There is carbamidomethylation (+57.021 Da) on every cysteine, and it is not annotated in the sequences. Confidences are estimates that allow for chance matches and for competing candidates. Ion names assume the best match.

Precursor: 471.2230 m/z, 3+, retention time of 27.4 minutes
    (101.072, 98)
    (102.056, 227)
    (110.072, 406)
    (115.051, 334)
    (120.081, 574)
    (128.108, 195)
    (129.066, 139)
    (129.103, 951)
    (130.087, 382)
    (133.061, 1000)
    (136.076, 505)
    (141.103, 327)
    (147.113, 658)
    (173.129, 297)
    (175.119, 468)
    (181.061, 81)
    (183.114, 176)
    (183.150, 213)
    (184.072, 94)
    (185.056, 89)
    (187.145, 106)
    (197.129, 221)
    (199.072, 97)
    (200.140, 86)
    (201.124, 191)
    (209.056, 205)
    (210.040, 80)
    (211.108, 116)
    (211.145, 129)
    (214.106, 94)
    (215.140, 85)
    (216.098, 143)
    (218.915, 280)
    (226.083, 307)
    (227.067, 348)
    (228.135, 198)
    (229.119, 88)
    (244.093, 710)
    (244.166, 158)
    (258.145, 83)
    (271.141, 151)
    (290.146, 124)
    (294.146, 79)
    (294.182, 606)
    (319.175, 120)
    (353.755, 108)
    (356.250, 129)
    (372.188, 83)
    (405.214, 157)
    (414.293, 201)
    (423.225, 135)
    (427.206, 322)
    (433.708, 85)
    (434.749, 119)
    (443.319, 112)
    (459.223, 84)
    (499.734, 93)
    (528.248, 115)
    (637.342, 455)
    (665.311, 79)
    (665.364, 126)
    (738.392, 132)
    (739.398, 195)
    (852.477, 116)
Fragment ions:
* 147.113 = y1 +K
* 294.182 = y2 +F
* 423.225 = y3 +E
* 665.364 = y4 +K[+114.0429]
* 528.248 = y7++ +NEM[+15.9949]
* 244.093 = b2 +DQ
* 129.103 = y1-H2O
* 130.087 = y1-NH3
* 405.214 = y3-H2O
* 226.083 = b2-H2O
* 227.067 = b2-NH3
* 216.098 = a2
* 101.072 = imm(Q)
* 102.056 = imm(E)
* 120.081 = imm(F)
Leading candidate: DQLNEM[+15.9949]K[+114.0429]EFK
Chance of being right: 0.99
Molecular formula: C59H94N16O22S
Monoisotopic mass: 1410.6449 Da
Mass error: +1.6 ppm
Explained intensity: 37%
Protein: Microtubule-actin cross-linking factor 1, isoforms 6/7 (MACF1, O94854)
Species: Homo sapiens
Neutral mass: 1410.647 Da
Stretches of unproven order: D1-Q2, N4-M6

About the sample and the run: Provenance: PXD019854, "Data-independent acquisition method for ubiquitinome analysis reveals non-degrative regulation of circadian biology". Sample source (organism): Homo sapiens. Sample details: strain: U2OS; material: cells; treatment: MG132 (proteasome inhibitor); dose: 10 µM; time: 4 h; medium: DMEM with 10% fetal bovine serum; extract: diGly (K-ε-GG) antibody enrichment; fraction: pool P2. Proteolysis was carried out with trypsin. The measurements used Q Exactive as the mass spectrometer and HCD for fragmentation.